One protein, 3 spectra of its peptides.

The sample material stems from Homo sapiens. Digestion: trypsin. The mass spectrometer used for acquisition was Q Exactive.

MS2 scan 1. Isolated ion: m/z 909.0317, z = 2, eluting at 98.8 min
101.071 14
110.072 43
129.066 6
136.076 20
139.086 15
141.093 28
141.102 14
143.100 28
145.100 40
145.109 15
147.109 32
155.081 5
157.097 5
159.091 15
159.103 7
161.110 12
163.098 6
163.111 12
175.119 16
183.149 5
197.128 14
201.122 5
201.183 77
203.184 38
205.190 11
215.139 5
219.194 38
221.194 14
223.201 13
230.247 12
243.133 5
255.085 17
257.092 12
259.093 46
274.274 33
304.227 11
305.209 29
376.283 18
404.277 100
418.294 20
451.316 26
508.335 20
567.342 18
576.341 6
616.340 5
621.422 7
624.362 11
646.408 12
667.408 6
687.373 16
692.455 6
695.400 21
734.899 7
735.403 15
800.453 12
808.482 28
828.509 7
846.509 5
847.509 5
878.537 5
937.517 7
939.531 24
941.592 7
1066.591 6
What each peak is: y1 = 451.316, y2 = 508.335, y3 = 621.422, y4 = 692.455, y5 = 878.537, b1 = 404.277, b2 = 567.342, b3 = 624.362, b4 = 695.400, b5 = 808.482, b6 = 939.531, a1 = 376.283, a4 = 667.408, immonium Y = 136.076, immonium W = 159.091, tag ion = 305.209
Top candidate: [iTRAQ8plex]-VYGALMWALGK[iTRAQ8plex]
Match confidence: 0.99
Other candidates: none found

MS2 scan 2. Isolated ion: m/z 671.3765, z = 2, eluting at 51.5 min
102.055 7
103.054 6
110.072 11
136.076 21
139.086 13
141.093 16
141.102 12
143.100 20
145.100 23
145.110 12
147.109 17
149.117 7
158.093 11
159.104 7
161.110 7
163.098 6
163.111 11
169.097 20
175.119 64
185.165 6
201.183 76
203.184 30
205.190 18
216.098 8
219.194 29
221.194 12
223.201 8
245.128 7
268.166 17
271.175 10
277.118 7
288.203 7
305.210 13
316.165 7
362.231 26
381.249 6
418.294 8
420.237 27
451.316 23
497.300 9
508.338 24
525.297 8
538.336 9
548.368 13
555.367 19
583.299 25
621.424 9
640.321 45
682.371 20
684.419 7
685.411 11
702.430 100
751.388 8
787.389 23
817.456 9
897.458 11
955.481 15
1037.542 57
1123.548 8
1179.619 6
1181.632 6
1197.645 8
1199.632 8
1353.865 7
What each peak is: y1 = 175.119, y2 = 288.203, y6 = 702.430, y7 = 817.456, b1 = 362.231, b2 = 525.297, b3 = 640.321, b4 = 787.389, b6 = 955.481, y1-NH3 = 158.093, y2-NH3 = 271.175, y5-NH3 = 538.336, a2 = 497.300, PAV internal = 268.166, FPA internal = 316.165, PAVL internal = 381.249, immonium Y = 136.076, tag ion = 305.210
Top candidate: [iTRAQ8plex]-GYDFPAVLR
Match confidence: 0.99
Other candidates: none found

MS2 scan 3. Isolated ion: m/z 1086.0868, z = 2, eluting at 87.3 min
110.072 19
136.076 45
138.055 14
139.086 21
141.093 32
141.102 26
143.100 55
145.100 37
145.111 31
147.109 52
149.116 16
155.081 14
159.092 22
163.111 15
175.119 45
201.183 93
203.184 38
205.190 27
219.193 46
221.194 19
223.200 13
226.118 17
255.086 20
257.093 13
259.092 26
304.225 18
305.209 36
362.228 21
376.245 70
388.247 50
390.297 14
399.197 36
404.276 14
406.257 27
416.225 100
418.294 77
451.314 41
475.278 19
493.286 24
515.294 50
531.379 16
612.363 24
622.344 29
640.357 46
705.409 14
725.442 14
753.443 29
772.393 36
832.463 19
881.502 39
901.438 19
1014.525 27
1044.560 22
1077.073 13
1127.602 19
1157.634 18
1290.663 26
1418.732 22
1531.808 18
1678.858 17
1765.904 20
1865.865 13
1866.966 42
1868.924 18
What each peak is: y1 = 175.119, y4 = 416.225, y5 = 515.294, y7 = 772.393, y8 = 901.438, y9 = 1014.525, y10 = 1127.602, y11 = 1290.663, y12 = 1418.732, y13 = 1531.808, y14 = 1678.858, y15 = 1765.904, b1 = 406.257, b2 = 493.286, b3 = 640.357, b4 = 753.443, b5 = 881.502, b6 = 1044.560, b7 = 1157.634, y4-NH3 = 399.197, b2-H2O = 475.278, b3-H2O = 622.344, a3 = 612.363, parent-H2O++ = 1077.073, PG internal = 155.081, immonium Y = 136.076, tag ion = 305.209
Top candidate: [iTRAQ8plex]-TSFIQYLLEQEVPGSR
Match confidence: 0.99
Other candidates: none found

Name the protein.
EH domain-containing protein 2 (EHD2, Q9NZN4).

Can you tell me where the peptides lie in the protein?
TSFIQYLLEQEVPGSR (72-87), GYDFPAVLR (168-176), VYGALMWALGK (232-242).

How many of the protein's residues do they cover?
36 of its 543 residues (7%).